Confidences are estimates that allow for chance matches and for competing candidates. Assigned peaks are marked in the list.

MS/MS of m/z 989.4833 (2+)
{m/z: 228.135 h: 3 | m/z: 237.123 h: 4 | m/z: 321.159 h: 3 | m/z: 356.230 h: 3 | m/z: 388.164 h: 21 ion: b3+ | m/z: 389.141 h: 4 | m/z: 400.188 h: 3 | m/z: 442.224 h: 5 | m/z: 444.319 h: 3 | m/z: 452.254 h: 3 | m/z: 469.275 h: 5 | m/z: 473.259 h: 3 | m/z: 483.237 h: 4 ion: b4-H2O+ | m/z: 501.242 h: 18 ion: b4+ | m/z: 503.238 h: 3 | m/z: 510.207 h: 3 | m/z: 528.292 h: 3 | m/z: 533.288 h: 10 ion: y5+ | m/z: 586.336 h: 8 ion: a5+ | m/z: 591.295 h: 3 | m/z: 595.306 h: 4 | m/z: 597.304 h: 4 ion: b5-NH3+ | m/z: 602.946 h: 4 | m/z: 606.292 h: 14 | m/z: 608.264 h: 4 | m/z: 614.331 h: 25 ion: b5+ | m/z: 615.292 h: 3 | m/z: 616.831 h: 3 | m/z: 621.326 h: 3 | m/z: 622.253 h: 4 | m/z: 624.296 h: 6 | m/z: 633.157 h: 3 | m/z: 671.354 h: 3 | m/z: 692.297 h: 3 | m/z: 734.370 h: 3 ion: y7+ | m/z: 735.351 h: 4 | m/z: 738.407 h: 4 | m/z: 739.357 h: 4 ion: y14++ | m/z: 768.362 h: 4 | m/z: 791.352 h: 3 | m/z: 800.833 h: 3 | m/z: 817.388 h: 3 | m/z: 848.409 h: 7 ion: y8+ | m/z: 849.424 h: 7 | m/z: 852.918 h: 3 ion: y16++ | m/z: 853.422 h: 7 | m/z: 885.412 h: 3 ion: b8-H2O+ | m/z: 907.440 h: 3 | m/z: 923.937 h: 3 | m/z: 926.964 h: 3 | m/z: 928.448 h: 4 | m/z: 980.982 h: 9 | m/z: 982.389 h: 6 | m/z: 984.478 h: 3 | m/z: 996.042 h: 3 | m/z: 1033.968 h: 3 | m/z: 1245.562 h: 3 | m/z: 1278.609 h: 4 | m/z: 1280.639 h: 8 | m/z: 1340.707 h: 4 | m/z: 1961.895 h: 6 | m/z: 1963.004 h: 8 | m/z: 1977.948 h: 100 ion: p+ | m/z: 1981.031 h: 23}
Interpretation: C[Carbamidomethyl]LNLISDSNINNSSVAEK
P(correct): 90%
Modified residues: carbamidomethylation on C1
Error: +2.4 ppm
Share of listed intensity explained: 48%
Cleavages seen: 7 of 17
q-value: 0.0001
Protein: SWI/SNF complex subunit SWI3 (SWI3, P32591)
Position in protein: 743-760
Residues whose order the peaks leave open: C1-L2, S6-I10, N12-S13, S14-K18

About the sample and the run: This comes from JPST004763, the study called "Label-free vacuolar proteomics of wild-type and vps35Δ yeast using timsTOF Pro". Taxonomy: Saccharomyces cerevisiae. Conditions of this sample: strain: BY4741; material: isolated vacuoles; genotype: vps35 deletion; time: stationary phase. Digestion was done with trypsin. Tandem mass spectra were obtained on timsTOF Pro.